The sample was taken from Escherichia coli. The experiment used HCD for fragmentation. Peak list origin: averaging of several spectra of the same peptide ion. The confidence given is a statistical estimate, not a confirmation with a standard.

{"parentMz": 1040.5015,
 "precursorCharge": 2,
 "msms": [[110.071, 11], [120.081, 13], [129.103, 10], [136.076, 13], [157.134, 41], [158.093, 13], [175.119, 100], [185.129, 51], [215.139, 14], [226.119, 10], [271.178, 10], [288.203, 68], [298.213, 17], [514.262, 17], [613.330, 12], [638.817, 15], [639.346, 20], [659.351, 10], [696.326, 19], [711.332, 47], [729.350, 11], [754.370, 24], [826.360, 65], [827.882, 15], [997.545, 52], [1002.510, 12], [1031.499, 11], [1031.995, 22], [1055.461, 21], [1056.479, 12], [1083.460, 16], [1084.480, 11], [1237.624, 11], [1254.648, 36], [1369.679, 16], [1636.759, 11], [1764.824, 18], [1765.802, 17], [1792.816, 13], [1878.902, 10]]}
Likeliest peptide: ALLEFDDQEPQLQNEIR with a sodium ion in place of a proton (+21.982 Da) (unlocalised), almost certain
Protein's organism: Escherichia coli
Peaks accounted for: [(175.119, "y1"), (288.203, "y2"), (659.351, "y5"), (997.545, "y8"), (1254.648, "y10"), (1369.679, "y11"), (185.129, "b2"), (298.213, "b3"), (711.332, "b6"), (826.360, "b7"), (1083.460, "b9"), (1792.816, "b15"), (158.093, "y1-17"), (271.178, "y2-17"), (514.262, "y4-17"), (1237.624, "y10-17"), (157.134, "a2"), (1055.461, "a9"), (1764.824, "a15"), (1031.499, "precursor-18^2"), (1031.995, "precursor-17^2"), (226.119, "internal PQ"), (120.081, "imm. F"), (1056.479, "a9 isotope"), (1084.480, "b9 isotope"), (1765.802, "a15 isotope")]